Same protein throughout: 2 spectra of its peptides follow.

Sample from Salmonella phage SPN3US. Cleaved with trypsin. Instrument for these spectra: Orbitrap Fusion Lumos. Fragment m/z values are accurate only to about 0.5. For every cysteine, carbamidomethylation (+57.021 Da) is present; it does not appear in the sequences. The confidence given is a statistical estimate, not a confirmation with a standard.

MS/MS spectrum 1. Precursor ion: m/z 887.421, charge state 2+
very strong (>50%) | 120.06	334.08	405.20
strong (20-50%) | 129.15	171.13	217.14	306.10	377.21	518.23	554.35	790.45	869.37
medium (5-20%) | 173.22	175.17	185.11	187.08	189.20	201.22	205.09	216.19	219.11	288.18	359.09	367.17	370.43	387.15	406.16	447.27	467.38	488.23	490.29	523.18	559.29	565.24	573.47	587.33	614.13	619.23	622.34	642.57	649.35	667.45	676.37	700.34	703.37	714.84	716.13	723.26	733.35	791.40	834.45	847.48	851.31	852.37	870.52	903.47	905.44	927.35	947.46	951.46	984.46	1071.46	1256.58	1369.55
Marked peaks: 205.09 y2 | 703.37 y7 | 790.45 y8 | 927.35 y9 | 1256.58 y12 | 187.08 b2 | 334.08 b3 | 518.23 b5 | 619.23 b6 | 847.48 b8 | 984.46 b9 | 1071.46 b10 | 700.34 b7-H2O | 377.21 a4 | 490.29 a5 | 306.10 y3 or a3 | 387.15 b4-H2O or y4-H2O | 405.20 y4 or b4 | 1369.55 y13 or b13 | 120.06 immonium F | 791.40 y8 M+1
Peptide call: ADFAITVEHSPSNVTDA - 0.99

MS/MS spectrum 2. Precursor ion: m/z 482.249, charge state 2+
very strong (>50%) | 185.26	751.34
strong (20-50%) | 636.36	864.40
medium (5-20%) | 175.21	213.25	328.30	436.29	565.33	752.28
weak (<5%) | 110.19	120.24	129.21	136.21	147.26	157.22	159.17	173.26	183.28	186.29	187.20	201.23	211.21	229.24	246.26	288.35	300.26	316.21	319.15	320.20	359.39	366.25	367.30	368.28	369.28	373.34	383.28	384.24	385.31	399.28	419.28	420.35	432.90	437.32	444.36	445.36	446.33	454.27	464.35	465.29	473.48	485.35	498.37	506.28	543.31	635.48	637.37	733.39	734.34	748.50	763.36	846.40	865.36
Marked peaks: 175.21 y1 | 246.26 y2 | 436.29 y3 | 565.33 y4 | 636.36 y5 | 751.34 y6 | 864.40 y7 | 213.25 b2 | 328.30 b3 | 229.24 y2-NH3 | 419.28 y3-NH3 | 733.39 y6-H2O | 185.26 a2 | 473.48 precursor-H2O²⁺ | 420.35 y3-NH3 M+1 | 437.32 y3 M+1 | 637.37 y5 M+1 | 752.28 y6 M+1 | 865.36 y7 M+1
Peptide call: VLDAEW(kyn)AR - 0.90

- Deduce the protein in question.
  Uncharacterized protein (SPN3US_0022, G5DEB5).

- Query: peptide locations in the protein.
  VLDAEWAR (174-181), ADFAITVEHSPSNVTDA (232-248).

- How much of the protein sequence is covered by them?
  Coverage by residue: 25 of 617 (4%).